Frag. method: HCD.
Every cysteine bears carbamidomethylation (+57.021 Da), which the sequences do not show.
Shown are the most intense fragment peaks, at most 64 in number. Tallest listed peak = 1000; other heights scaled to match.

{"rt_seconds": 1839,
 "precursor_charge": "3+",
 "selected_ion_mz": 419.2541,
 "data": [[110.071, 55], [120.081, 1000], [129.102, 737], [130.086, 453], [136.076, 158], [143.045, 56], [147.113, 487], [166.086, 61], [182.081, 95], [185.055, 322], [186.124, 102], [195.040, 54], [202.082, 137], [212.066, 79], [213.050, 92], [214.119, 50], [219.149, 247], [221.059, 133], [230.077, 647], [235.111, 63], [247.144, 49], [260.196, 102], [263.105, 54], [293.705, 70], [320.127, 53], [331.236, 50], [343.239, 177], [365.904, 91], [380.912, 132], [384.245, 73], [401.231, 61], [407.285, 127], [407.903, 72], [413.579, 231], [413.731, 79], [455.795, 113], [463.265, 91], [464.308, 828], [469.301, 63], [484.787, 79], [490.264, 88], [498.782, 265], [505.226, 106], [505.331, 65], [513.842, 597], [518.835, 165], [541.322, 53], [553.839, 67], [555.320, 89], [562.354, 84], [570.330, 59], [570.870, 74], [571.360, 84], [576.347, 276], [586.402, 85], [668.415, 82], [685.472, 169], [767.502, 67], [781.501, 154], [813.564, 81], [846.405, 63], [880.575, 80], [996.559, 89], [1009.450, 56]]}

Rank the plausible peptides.
DNVNKVRVAIK (confidence 0.99)

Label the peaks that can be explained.
129.102 -> y1-H2O | 130.086 -> y1-NH3 | 147.113 -> y1 | 186.124 -> int NV-CO | 202.082 -> a2 | 212.066 -> b2-H2O | 213.050 -> b2-NH3 | 214.119 -> int NV | 230.077 -> b2 | 260.196 -> y2 | 293.705 -> y5++ | 331.236 -> y3 | 343.239 -> y6++ | 380.912 -> y10+++ | 407.285 -> y7++ | 413.579 -> p-NH3+++ | 413.731 -> b7++ | 455.795 -> y8-NH3++ | 463.265 -> b8++ | 464.308 -> y8++ | 490.264 -> b9-NH3++ | 498.782 -> b9++ | 505.331 -> y9-NH3++ | 513.842 -> y9++ | 555.320 -> b10++ | 562.354 -> y10-NH3++ | 570.870 -> y10++ | 586.402 -> y5 | 685.472 -> y6 | 813.564 -> y7 | 996.559 -> b9